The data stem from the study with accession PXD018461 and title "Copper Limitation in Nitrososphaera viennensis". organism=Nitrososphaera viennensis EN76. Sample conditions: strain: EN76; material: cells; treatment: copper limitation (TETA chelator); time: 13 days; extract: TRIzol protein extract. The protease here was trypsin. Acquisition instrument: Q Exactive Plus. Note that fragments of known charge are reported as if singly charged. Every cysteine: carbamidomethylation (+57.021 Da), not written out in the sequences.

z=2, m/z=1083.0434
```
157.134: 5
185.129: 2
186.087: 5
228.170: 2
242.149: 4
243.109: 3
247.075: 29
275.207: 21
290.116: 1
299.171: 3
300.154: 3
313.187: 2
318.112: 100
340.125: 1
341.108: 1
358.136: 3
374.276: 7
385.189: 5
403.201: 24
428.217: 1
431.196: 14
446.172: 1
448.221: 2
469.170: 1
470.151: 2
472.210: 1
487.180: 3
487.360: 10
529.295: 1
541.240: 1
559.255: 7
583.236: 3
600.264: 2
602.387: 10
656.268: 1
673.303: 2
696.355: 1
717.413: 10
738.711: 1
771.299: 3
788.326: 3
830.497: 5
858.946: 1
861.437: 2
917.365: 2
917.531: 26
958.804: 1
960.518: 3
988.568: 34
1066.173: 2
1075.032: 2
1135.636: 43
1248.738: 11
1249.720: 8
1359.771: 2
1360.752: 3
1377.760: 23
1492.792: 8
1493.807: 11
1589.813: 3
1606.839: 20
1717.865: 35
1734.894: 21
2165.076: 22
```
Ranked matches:
  MDAIQNDELFASLDDLVKK [very strong, 99%]
Formula: C94H153N23O33S; Precursor mass error: +0.0 ppm; Explained intensity: 89%; Cleavages seen: 16 of 18; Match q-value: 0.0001; Measured neutral mass: 2164.072 Da; Order taken from the database: M1-D2
Fragment assignments: 157.134 internal AI-CO, 185.129 internal AI, 228.170 internal VK, 242.149 internal IQ, 243.109 internal QN, 247.075 b2, 275.207 y2, 290.116 a3, 300.154 internal DAI, 313.187 internal AIQ, 318.112 b3, 358.136 internal QND, 374.276 y3, 403.201 a4, 428.217 internal DAIQ, 431.196 b4, 487.180 internal QNDE, 487.360 y4, 541.240 b5-H2O, 559.255 b5, 602.387 y5, 656.268 b6-NH3, 673.303 b6, 717.413 y6, 771.299 b7-NH3, 788.326 b7, 830.497 y7, 858.946 y15-H2O^2, 917.365 b8, 917.531 y8, 988.568 y9, 1135.636 y10, 1377.760 y12, 1492.792 y13, 1493.807 y13 13C, 1589.813 y14-NH3, 1606.839 y14, 1717.865 y15-NH3, 1734.894 y15, 2165.076 precursor